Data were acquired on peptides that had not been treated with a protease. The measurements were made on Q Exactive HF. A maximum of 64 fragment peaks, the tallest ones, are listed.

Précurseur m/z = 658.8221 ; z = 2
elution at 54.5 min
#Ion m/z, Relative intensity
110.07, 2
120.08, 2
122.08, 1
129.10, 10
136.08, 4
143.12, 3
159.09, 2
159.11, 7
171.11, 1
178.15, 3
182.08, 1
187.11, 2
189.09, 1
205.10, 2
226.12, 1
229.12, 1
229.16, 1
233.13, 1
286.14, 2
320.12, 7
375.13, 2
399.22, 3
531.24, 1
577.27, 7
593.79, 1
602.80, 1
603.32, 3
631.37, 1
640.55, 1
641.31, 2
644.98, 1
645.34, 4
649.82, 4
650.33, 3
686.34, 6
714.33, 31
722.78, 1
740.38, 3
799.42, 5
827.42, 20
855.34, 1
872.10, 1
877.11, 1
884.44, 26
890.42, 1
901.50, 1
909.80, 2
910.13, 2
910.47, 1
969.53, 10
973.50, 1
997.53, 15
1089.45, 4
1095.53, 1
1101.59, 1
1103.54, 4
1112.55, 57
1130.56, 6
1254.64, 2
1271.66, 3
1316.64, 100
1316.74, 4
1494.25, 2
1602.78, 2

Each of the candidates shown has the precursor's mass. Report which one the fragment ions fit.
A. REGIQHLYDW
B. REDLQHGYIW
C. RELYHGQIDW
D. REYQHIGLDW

D, sequence REYQHIGLDW. The b and y ion matches total 4 for A, 2 for B, 5 for C and 10 for D.

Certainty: near certain
Annotated peaks: imm H at 110.07, imm Y at 136.08, int IG-CO at 143.12, imm W at 159.09, int IG at 171.11, y1 at 205.10, int LD at 229.12, int GLD at 286.14, y2 at 320.12, int IGLD at 399.22, b4 at 577.27, y5 at 603.32, precursor-H2O(2+) at 649.82, a5 at 686.34, b5 at 714.33, y6 at 740.38, a6 at 799.42, b6 at 827.42, b7 at 884.44, a8 at 969.53, b8 at 997.53, b9-NH3 at 1095.53, b9 at 1112.55, precursor at 1316.64